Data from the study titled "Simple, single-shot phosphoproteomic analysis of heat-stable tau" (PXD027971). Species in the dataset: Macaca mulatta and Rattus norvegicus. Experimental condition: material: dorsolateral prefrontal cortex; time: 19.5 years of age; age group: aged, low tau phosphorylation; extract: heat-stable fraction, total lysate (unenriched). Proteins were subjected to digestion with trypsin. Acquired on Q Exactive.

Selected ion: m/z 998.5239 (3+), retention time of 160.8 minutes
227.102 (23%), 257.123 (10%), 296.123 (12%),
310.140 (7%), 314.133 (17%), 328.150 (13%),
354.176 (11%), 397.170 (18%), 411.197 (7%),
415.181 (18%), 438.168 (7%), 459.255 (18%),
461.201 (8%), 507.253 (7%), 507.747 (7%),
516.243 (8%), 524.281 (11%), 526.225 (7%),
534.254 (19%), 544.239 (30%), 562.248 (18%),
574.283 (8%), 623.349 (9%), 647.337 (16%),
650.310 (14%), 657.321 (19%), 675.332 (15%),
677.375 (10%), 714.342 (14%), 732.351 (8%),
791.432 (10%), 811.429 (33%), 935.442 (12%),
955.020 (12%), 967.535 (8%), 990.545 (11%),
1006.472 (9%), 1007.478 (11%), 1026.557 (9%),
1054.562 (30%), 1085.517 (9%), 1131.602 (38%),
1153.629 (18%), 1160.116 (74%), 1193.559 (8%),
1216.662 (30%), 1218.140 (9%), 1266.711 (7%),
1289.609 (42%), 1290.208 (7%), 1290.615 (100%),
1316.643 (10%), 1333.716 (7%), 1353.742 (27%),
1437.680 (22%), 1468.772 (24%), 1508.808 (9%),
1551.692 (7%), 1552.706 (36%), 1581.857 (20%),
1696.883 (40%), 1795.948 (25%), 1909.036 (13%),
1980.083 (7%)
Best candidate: TPESFLGPNAALVDLDSLVSRPGPTPSGAK
Assignment confidence: high
Elemental formula: C132H213N35O44
Theoretical neutral mass: 2992.5506 Da
Error: -0.2 ppm
Explained intensity: 67%
Residues whose order the peaks leave open: T1-E3, P8-A10, P22-T25, P26-K30
Matched peaks:
227.102	int PE
257.123	int NAA
296.123	int PES-H2O
310.140	b(3)-H2O
314.133	int PES
328.150	b(3)
354.176	int PNAA
397.170	b(4)-H2O
415.181	b(4)
459.255	y(5)
461.201	int PESF
534.254	a(5)
544.239	b(5)-H2O
562.248	b(5)
574.283	int PESFL
647.337	a(6)
657.321	b(6)-H2O
675.332	b(6)
677.375	y(14)++
714.342	b(7)-H2O
732.351	b(7)
791.432	y(16)++
811.429	y(9)
955.020	y(19)++
967.535	y(10)
990.545	y(20)++
1054.562	y(11)
1085.517	b(11)
1131.602	y(23)++
1153.629	y(12)
1160.116	y(24)++
1216.662	y(25)++
1266.711	y(13)
1333.716	y(27)++
1353.742	y(14)
1468.772	y(15)
1581.857	y(16)
1696.883	y(17)
1795.948	y(18)
1909.036	y(19)
1980.083	y(20)